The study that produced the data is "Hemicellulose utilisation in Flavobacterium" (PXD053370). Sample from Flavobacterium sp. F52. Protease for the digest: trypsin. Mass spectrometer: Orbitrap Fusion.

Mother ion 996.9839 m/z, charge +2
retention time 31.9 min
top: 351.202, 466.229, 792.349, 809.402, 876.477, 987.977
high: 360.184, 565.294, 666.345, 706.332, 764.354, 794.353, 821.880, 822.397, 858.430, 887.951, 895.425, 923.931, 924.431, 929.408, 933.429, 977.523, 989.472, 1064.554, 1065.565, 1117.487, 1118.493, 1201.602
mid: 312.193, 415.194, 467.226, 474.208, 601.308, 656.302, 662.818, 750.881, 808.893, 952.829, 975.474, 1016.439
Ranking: {"GYGVFMHHSTPITVDFGK": "99%"}
Mods: none
Calculated monoisotopic mass: 1991.9564 Da
Error: -1.6 ppm
Matched intensity: 66%
Bond coverage: 12 of 17
Neutral mass: 1991.953 Da
Peak labels:
312.193,internal TPI
351.202,y3
466.229,y4
467.226,internal YGVF
565.294,y5
601.308,y11^2
666.345,y6
764.354,a7
792.349,b7
808.893,y14^2
821.880,b15^2
858.430,y15^2
876.477,y8
895.425,b16^2
923.931,b17^2
929.408,b8
977.523,y9
987.977,precursor-H2O^2
1016.439,b9
1064.554,y10
1117.487,b10
1118.493,b10 M+1
1201.602,y11